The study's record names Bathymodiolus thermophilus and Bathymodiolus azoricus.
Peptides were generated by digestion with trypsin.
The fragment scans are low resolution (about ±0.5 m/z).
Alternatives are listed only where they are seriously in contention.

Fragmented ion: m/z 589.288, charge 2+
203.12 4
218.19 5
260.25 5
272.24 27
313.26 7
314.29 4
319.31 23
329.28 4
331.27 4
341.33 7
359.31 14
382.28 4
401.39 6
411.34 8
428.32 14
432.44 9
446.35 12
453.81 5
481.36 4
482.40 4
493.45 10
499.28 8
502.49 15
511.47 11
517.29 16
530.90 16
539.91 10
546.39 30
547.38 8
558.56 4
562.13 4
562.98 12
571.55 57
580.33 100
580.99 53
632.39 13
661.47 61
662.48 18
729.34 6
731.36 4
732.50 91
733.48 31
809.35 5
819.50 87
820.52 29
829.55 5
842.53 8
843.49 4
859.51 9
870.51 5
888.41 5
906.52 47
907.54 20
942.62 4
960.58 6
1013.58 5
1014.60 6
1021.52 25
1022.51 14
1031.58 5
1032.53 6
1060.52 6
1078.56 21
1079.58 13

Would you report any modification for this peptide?
Negative.

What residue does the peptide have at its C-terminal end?
Lysine [K].

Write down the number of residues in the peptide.
A total of 12 residues.

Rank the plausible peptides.
#1 VGDSSADNLTAK, 0.99

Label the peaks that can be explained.
precursor-H2O++: 580.33
y(7)+: 732.50
y(8)+: 819.50
y(6)+: 661.47
y(9)+: 906.52
y(7)+ isotope: 733.48
y(5)+: 546.39
y(8)+ isotope: 820.52
b(3)+: 272.24
y(10)+: 1021.52
y(3)+: 319.31
y(11)+: 1078.56
y(9)+ isotope: 907.54
y(6)+ isotope: 662.48
y(11)-H2O++: 530.90
b(6)+: 517.29
y(10)-H2O++: 502.49
b(5)-H2O+: 428.32
y(10)+ isotope: 1022.51
b(4)+: 359.31
b(7)+: 632.39
y(11)+ isotope: 1079.58
b(5)+: 446.35
y(10)++: 511.47
y(11)++: 539.91
y(4)+: 432.44
b(9)+: 859.51
y(5)+ isotope: 547.38
b(6)-H2O+: 499.28
b(9)-NH3+: 842.53
b(4)-H2O+: 341.33
y(11)-H2O+: 1060.52
b(10)+: 960.58
b(11)-NH3+: 1014.60
b(8)-NH3+: 729.34
y(9)++: 453.81
b(11)+: 1031.58
y(2)+: 218.19
b(11)-H2O+: 1013.58
b(10)-H2O+: 942.62
b(9)-NH3+ isotope: 843.49

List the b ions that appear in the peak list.
b3, b4, b5, b6, b7, b9, b10 and b11.

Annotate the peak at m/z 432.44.
mz=432.44; ion=y(4)+; description=the last 4 residues (LTAK), charge 1+

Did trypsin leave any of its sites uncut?
None present.